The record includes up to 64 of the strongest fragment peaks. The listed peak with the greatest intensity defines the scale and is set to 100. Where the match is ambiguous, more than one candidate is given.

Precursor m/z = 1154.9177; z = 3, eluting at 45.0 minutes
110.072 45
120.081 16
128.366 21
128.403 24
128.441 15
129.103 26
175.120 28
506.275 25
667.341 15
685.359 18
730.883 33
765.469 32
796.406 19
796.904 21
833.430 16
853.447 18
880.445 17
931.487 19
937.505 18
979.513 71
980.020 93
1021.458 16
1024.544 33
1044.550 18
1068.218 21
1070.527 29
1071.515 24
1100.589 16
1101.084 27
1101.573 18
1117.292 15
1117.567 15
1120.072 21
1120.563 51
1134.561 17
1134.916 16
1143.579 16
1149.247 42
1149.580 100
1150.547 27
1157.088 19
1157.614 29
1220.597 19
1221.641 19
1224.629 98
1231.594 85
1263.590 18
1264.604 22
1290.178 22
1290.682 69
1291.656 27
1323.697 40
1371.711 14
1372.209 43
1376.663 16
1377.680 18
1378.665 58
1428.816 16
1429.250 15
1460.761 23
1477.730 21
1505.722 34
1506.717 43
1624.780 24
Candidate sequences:
- NFGSW(ox)LYHEILEPGVLMHVAESGDKVYTVR - highly likely, 90%
Modifications: oxidation on W5
Formula: C158H236N40O46S
Precursor error: +6.8 ppm
Matched intensity: 55%
Source protein: Sulfite reductase, dissimilatory-type subunit beta (dsvB, P45575)
Location: 37-66
Organism: Nitratidesulfovibrio vulgaris
Precursor neutral mass: 3461.731 Da
Order not shown by the fragments: N1-L6, E9-I10, P13-L16, A20-E21, G23-D24, K25-V29
Assignments: y1 175.120, y6 765.469, y8 937.505, y9 1024.544, y11 1224.629, y12 1323.697, y13 1460.761, y13(2+) 730.883, y14(2+) 796.406, y18(2+) 979.513, y20(2+) 1100.589, y22(2+) 1221.641, y23(2+) 1290.178, y24(2+) 1371.711, b8 1021.458, b10 1263.590, b11 1376.663, b12 1505.722, b18(2+) 1070.527, b19(2+) 1120.072, precursor-NH3(3+) 1149.247, H immonium 110.072, F immonium 120.081, y14(2+) iso1 796.904, y18(2+) iso1 980.020, y20(2+) iso1 1101.084, precursor-NH3(3+) iso1 1149.580, b10 iso1 1264.604, y24(2+) iso1 1372.209, b12 iso1 1506.717
Probable co-eluting peptide: GLGTEQVFVFPWDQAGAPAYR, 2+, precursor 1155.08. Ions: y4 506.275, b7 685.359, y8 833.430, y11 1231.594, y12 1378.665, y13 1477.730

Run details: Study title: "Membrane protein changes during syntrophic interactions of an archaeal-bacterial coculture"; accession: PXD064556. Organisms in this study: Nitratidesulfovibrio vulgaris str. Hildenborough and Methanococcus maripaludis S2. Sample details: material: whole cells; medium: CCMA medium, anaerobic, 37 °C; time: stationary phase. Cleaved with trypsin. How were the spectra acquired? On Orbitrap Exploris 480, using HCD.